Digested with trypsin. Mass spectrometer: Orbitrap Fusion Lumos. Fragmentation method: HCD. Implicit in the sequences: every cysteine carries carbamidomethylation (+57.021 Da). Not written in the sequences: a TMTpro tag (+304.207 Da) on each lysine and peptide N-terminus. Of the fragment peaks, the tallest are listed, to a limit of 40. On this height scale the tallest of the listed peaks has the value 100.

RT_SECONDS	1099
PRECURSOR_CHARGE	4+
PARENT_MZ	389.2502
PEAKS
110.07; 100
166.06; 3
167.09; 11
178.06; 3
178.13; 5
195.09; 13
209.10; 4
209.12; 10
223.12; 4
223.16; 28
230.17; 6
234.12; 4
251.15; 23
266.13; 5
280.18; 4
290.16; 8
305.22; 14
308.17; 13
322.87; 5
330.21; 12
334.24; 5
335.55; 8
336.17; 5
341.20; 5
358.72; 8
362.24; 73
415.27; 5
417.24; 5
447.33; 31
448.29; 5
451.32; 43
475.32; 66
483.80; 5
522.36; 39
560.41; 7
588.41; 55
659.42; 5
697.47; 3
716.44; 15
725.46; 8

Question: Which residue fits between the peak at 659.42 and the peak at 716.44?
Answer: Gap: 57.02 | Match: glycine (G) | Residue mass: 57.02

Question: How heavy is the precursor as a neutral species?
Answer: Using (m/z − 1.00728) × 4, the mass is 1552.972 Da.

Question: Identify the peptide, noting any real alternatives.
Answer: {"GILHIGHAK": "99%"}

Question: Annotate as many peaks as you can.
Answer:
- immonium H, 110.07
- int. GH-CO, 167.09
- int. GH, 195.09
- int. HA, 209.10
- int. LH-CO, 223.16
- int. LH, 251.15
- int. GHA, 266.13
- intact tag, 305.22
- int. HIG, 308.17
- y6+++, 322.87
- y3++, 330.21
- a1, 334.24
- y4++, 358.72
- b1, 362.24
- y5++, 415.27
- a2, 447.33
- b6++, 448.29
- y1, 451.32
- b2, 475.32
- y6++, 483.80
- y2, 522.36
- a3, 560.41
- b3, 588.41
- y3, 659.42
- a4, 697.47
- y4, 716.44
- b4, 725.46